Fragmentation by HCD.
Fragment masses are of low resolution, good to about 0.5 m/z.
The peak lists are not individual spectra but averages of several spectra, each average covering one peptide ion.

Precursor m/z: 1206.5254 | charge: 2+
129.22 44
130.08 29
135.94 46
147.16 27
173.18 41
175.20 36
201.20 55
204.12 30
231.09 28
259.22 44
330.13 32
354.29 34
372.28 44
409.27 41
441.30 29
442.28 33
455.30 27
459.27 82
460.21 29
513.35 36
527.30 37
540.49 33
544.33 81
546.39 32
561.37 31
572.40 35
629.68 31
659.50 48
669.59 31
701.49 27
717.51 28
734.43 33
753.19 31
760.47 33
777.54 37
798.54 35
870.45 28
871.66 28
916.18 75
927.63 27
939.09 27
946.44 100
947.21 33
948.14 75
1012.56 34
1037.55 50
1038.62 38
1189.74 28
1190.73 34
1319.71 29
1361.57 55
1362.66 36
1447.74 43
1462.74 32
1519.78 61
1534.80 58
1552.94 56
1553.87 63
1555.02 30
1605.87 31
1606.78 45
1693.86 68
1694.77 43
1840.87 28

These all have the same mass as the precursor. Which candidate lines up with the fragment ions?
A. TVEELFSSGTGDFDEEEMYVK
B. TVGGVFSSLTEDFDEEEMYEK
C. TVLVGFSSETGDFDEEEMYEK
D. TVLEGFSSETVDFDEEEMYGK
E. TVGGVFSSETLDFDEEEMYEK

Candidate A, TVEELFSSGTGDFDEEEMYVK. Compare the matched b and y ions: 18 for A, 3 for B, 2 for C, 6 for D and 4 for E.

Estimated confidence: confident
Fragment ions: y1-H2O at 129.22; imm. Y at 135.94; y1 at 147.16; a2 at 173.18; b2 at 201.20; b3 at 330.13; y3 at 409.27; b4-H2O at 441.30; b4 at 459.27; b4+i at 460.21; y4 at 540.49; b5 at 572.40; y5 at 669.59; b6-H2O at 701.49; y13^2 at 760.47; y6 at 798.54; y7 at 927.63; y9 at 1189.74; y11 at 1361.57; y11+i at 1362.66; y12 at 1462.74; y13 at 1519.78; y14 at 1606.78; y15 at 1693.86; y15+i at 1694.77; y16 at 1840.87